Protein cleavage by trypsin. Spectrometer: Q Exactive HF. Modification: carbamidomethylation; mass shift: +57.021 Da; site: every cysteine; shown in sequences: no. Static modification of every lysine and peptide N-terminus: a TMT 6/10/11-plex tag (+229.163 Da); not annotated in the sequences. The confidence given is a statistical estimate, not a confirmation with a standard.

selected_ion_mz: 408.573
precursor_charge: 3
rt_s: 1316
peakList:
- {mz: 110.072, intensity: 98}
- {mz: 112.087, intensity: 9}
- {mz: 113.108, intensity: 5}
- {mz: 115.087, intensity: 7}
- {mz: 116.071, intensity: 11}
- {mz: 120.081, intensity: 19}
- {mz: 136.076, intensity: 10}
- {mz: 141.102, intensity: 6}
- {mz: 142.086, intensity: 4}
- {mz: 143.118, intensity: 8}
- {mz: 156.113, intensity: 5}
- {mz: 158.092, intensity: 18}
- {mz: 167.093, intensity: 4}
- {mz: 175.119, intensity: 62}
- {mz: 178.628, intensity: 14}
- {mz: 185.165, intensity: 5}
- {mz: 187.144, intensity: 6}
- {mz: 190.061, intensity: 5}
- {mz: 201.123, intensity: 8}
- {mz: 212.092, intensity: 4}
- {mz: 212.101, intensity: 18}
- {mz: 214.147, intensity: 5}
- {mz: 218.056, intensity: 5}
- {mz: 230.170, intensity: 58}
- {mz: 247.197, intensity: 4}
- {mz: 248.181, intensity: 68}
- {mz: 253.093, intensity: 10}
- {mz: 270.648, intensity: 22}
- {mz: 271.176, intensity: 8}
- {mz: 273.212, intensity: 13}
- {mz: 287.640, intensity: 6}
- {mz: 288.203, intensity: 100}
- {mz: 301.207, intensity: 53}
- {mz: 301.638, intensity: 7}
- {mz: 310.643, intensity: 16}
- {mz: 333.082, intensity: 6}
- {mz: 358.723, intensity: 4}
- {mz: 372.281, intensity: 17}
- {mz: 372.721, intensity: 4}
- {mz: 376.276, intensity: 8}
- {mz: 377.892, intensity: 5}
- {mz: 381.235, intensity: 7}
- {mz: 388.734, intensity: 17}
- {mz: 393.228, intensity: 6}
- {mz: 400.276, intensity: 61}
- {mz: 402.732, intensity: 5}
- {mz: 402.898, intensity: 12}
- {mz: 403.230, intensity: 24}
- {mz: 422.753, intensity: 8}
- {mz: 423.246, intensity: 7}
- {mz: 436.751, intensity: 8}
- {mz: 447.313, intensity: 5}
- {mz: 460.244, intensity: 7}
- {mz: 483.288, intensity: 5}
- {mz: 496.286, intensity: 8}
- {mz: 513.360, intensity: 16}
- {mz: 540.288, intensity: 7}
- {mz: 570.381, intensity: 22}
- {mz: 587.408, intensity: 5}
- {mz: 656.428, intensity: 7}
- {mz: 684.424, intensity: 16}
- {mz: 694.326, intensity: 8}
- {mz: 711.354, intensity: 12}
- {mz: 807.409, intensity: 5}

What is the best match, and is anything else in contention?
AVLGNHDIR - 99%

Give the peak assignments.
immonium H (110.072), immonium R-NH3 (112.087), y1-NH3 (158.092), y1 (175.119), intact tag (230.170), internal HD (253.093), y4²⁺ (270.648), y2-NH3 (271.176), a1 (273.212), y2 (288.203), b1 (301.207), a2 (372.281), b2 (400.276), b6-NH3²⁺ (402.732), p-NH3³⁺ (402.898), y3 (403.230), b7-NH3²⁺ (460.244), b3 (513.360), y4 (540.288), b4 (570.381), a5 (656.428), b5 (684.424), y6-NH3 (694.326), y6 (711.354), y7-NH3 (807.409)

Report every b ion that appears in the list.
b1, b2, b3, b4 and b5.

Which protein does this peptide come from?
acid phosphatase (Synpcc7942_0787, Q31Q50), residues 114 to 122.

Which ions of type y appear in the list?
y1, y2, y3, y4 and y6.